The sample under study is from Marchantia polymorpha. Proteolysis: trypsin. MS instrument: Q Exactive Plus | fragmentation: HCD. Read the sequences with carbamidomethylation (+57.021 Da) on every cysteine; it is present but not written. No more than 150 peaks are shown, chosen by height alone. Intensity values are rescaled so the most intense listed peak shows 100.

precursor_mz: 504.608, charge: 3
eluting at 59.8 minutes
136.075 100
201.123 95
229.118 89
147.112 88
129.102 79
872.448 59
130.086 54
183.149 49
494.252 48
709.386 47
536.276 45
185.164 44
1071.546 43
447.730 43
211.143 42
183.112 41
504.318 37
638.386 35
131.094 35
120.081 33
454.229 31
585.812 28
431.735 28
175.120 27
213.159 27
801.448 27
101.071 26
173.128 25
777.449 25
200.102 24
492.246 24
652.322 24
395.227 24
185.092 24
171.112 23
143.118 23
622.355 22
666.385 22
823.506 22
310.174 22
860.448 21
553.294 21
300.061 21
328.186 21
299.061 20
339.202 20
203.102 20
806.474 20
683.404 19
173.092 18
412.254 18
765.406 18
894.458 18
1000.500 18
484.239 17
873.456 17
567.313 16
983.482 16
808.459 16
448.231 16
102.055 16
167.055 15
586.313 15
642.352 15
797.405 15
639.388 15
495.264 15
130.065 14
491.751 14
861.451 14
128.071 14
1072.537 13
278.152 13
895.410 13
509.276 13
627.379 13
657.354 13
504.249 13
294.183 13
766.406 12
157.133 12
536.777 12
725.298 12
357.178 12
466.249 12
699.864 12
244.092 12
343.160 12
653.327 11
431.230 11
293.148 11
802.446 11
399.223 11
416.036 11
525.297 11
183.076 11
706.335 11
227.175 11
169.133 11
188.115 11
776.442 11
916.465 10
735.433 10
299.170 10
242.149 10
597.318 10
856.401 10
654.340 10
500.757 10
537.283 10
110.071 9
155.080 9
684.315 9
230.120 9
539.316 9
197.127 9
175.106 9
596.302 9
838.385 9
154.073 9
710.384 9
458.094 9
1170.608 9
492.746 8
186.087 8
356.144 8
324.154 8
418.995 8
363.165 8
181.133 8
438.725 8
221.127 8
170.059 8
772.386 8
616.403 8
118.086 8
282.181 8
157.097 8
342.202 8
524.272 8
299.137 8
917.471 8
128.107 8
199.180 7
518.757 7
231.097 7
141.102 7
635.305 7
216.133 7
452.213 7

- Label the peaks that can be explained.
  [(147.11, "y1"), (310.17, "y2"), (622.36, "y5"), (709.39, "y6"), (872.45, "y7"), (1000.50, "y8"), (500.76, "y8++"), (1071.55, "y9"), (536.28, "y9++"), (1170.61, "y10"), (585.81, "y10++"), (642.35, "y11++"), (699.86, "y12++"), (229.12, "b2"), (342.20, "b3"), (129.10, "y1-H2O"), (130.09, "y1-NH3"), (293.15, "y2-NH3"), (983.48, "y8-NH3"), (491.75, "y8-H2O++"), (492.25, "y8-NH3++"), (201.12, "a2"), (299.17, "int. VAQ"), (328.19, "int. DIV"), (363.17, "int. AQY"), (399.22, "int. DIVA"), (412.25, "int. IVAQ"), (101.07, "immonium Q"), (136.08, "immonium Y"), (230.12, "b2 13C"), (492.75, "y8-NH3++ 13C"), (536.78, "y9++ 13C"), (537.28, "y9++ 13C2"), (586.31, "y10++ 13C"), (710.38, "y6 13C"), (873.46, "y7 13C")]

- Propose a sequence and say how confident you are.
  LDIVAQYSKPSYK (almost certain)
Apparently also in the isolation window: KPEELGSDYVTFK, 3+, precursor 504.92. Ions: y3 395.23, b4 484.24, b5 597.32, b6 654.34, y5 657.35, y6 772.39, b8 856.40